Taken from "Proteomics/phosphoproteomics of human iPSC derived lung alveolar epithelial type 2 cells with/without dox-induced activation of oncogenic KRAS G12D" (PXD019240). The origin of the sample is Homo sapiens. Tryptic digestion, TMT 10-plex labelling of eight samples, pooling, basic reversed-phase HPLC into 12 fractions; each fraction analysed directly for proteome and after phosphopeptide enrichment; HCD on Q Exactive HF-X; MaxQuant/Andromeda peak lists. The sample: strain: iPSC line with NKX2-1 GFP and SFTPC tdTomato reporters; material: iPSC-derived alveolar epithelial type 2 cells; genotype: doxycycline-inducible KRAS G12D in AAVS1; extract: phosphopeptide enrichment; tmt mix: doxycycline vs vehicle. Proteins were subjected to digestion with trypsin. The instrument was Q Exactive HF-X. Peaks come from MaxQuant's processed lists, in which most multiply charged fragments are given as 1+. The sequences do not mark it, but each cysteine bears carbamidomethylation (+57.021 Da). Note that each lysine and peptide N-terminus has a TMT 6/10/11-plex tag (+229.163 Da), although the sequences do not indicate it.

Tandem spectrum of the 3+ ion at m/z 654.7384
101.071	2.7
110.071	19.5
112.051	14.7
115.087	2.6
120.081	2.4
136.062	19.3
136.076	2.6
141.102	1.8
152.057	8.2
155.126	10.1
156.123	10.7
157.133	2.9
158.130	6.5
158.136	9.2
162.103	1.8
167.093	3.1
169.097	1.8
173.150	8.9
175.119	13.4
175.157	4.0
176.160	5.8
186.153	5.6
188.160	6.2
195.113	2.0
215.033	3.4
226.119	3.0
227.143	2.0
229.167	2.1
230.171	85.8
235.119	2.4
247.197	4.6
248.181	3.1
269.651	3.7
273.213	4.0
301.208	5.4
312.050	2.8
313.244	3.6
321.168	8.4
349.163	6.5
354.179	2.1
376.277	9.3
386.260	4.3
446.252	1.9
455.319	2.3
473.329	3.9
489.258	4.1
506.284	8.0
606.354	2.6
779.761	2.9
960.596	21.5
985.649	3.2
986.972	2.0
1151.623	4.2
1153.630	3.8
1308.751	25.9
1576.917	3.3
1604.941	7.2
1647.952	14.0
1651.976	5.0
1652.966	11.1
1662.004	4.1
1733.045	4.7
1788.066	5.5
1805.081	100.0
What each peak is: 376.277 = y1 +K, 1662.004 = y7, 301.208 = b1 +A, 273.213 = a1, 120.081 = imm. F, 136.076 = imm. Y, 230.171 = cleaved tag
Leading candidate: AFTKYCKK [0.85]
Chemical formula: C80[13C]16H156N16[15N]4O20S
Error: -0.5 ppm
Intensity explained: 20%
Bonds covered: 2 of 7
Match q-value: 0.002
Protein match: Large ribosomal subunit protein uL3 (RPL3, P39023)
Taxon: Homo sapiens
Precursor neutral mass: 1961.193 Da
Stretches of unproven order: F2-K7